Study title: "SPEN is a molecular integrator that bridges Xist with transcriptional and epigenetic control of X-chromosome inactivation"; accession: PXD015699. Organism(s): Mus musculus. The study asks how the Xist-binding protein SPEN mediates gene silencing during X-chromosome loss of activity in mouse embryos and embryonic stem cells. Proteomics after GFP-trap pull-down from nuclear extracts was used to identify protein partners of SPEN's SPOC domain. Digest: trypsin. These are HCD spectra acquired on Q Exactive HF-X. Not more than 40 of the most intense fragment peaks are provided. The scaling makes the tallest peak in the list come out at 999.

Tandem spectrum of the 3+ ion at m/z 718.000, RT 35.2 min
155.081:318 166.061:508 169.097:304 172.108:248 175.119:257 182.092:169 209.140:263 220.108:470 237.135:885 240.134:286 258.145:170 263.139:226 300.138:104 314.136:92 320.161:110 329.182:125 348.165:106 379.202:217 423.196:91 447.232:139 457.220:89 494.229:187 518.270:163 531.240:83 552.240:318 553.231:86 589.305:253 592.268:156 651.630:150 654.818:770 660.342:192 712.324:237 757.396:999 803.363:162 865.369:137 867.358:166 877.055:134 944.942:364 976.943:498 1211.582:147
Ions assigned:
mz,ion
175.119,y1 +R
447.232,y4 +SGQ
518.270,y5 +A
589.305,y6 +A
660.342,y7 +A
757.396,y8 +P
379.202,y8++
1211.582,y13
654.818,y14++ +P
258.145,b3 +ASV
329.182,b4 +A
531.240,b6 +SD
240.134,b3-H2O
712.324,prec-NH3+++
314.136,internal PES
423.196,internal PPGGN
552.240,internal PPGGNE
Proposed peptide: ASVASDPESPPGGNEPAAASGQR
How sure: 0.99
Also possible: none close
Matched intensity: 44%
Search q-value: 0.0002
From protein: mRNA cap guanine-N(7) methyltransferase (Rnmt, Q9D0L8)
Species: Mus musculus